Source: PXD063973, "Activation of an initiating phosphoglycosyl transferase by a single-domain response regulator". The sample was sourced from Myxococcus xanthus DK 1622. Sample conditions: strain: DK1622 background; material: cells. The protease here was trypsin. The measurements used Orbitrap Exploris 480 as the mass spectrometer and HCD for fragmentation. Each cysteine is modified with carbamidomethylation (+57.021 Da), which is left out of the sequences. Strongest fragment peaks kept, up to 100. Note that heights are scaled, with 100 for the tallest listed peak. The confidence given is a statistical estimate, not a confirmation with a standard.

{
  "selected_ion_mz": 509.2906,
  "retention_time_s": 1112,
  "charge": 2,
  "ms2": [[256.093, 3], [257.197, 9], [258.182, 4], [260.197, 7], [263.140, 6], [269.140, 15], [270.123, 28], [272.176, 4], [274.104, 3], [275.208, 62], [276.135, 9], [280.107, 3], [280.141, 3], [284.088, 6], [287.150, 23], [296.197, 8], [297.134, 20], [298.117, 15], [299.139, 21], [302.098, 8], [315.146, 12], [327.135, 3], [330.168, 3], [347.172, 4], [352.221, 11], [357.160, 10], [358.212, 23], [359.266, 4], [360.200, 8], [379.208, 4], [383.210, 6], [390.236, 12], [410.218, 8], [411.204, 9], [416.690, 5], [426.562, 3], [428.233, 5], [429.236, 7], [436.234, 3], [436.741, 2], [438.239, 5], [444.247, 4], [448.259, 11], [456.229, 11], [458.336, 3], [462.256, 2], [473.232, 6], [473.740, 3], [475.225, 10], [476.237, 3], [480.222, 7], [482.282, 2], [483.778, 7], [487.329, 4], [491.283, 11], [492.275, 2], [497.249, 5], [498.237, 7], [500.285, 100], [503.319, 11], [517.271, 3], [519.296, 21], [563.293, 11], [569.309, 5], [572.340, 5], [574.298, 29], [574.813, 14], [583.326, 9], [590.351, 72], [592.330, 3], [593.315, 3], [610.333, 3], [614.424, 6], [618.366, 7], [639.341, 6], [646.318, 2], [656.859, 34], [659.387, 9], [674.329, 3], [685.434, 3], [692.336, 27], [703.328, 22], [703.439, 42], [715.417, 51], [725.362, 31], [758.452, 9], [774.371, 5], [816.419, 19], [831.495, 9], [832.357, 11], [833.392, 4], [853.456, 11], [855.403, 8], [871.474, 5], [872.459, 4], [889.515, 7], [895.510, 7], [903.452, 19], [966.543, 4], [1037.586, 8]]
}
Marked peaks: 275.208 -> y(2)+, 390.236 -> y(3)+, 503.319 -> y(4)+, 590.351 -> y(5)+, 703.439 -> y(6)+, 352.221 -> y(6)++, 889.515 -> y(7)+, 315.146 -> b(2)+, 428.233 -> b(3)+, 871.474 -> b(7)+, 436.234 -> b(7)++, 257.197 -> y(2)-H2O+, 258.182 -> y(2)-NH3+, 572.340 -> y(5)-H2O+, 297.134 -> b(2)-H2O+, 298.117 -> b(2)-NH3+, 410.218 -> b(3)-H2O+, 411.204 -> b(3)-NH3+, 497.249 -> b(4)-H2O+, 498.237 -> b(4)-NH3+, 610.333 -> b(5)-H2O+, 725.362 -> b(6)-H2O+, 853.456 -> b(7)-H2O+, 287.150 -> a(2)+, 500.285 -> parent-H2O++, 429.236 -> internal ISLD, 444.247 -> internal SLDK
Proposed sequence: QWISLDKK
Estimated confidence: high
Molecular formula: C47H76N12O13 | Share of listed intensity explained: 43% | Protein match: Small ribosomal subunit protein uS4A (rpsD1, Q1D749) | Location: 171-178 | Taxon: Myxococcus xanthus | Precursor neutral mass: 1016.567 Da | Order not shown by the fragments: none